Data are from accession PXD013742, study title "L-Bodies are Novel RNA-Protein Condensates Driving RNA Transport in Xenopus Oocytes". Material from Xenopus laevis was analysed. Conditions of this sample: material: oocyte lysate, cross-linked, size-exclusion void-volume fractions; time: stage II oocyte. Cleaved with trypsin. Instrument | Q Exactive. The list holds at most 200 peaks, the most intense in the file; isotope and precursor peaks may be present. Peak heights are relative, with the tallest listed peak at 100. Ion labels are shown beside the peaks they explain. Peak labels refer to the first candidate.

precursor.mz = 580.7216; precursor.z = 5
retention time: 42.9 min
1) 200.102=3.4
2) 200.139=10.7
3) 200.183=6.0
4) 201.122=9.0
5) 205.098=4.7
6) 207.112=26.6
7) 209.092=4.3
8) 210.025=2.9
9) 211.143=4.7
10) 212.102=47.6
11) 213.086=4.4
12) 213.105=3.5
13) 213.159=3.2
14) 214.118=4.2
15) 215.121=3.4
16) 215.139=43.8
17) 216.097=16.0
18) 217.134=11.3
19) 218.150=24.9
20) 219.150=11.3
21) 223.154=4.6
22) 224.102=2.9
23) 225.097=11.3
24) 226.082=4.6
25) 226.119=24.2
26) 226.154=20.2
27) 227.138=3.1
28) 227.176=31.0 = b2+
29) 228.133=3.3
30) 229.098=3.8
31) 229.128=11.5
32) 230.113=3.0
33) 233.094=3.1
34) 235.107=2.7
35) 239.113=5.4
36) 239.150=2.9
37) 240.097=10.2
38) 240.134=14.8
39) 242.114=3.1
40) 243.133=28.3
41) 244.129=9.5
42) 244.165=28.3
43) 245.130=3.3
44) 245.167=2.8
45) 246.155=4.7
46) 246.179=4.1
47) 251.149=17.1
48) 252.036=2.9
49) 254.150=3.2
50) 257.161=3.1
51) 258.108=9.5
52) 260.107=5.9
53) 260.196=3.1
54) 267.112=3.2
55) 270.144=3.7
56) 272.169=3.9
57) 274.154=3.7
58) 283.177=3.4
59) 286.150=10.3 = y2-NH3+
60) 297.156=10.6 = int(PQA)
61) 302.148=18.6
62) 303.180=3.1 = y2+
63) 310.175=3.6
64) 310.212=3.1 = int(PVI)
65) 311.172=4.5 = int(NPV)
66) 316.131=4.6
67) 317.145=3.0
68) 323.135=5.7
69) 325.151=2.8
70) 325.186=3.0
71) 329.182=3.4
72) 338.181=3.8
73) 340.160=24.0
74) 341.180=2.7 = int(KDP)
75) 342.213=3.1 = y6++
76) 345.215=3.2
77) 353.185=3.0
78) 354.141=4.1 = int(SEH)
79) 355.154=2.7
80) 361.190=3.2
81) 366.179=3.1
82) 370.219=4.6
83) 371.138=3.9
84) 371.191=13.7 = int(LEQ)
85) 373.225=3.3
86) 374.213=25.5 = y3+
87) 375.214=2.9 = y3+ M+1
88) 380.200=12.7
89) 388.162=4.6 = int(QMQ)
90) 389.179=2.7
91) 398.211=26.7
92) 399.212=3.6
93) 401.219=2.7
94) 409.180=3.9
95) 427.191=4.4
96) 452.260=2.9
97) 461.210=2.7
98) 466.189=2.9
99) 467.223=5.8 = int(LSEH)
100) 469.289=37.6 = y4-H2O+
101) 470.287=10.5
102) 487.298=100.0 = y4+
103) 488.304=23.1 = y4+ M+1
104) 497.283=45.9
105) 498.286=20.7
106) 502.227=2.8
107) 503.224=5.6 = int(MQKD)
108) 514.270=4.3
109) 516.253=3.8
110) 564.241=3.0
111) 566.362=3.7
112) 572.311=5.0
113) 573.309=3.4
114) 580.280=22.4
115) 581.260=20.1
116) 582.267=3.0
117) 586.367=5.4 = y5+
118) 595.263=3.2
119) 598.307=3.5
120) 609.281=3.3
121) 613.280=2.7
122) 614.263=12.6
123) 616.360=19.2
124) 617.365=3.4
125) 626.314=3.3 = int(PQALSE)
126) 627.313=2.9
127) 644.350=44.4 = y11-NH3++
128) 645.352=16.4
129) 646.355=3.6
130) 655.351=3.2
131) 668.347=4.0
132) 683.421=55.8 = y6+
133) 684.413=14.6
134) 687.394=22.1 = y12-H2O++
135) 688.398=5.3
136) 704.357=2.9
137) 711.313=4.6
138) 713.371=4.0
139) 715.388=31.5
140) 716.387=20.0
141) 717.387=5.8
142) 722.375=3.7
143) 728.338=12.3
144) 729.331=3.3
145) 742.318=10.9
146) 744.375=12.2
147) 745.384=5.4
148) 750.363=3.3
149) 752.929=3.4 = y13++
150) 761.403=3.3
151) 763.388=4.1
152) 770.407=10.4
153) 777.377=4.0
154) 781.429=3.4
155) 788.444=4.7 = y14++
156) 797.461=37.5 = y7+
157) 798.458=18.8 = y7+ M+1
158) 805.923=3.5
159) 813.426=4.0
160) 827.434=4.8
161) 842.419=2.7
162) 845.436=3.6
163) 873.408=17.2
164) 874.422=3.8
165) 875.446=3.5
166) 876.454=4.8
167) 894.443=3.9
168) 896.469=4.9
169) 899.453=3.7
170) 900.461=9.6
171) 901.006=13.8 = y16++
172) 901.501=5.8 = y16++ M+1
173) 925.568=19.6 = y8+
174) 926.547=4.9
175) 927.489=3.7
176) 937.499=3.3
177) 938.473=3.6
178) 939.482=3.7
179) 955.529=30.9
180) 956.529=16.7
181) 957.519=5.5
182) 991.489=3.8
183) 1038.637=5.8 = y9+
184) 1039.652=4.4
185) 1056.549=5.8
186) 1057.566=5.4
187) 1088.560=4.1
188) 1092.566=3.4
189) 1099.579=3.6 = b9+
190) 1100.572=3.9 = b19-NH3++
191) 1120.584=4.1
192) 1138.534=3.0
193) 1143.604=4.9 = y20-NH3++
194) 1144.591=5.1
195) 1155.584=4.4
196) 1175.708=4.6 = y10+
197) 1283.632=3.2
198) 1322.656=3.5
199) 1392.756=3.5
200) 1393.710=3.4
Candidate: LILEQMQKDPQALSEHLKNPVIAQR - 90%
Formula: C127H215N37O38S | Monoisotopic mass: 2898.5749 Da | Precursor error: -1.1 ppm | Matched intensity: 30% | Bonds covered: 13 of 24 | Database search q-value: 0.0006 | Order not shown by the fragments: L3-D9, P10-Q11, L13-E15, Q24-R25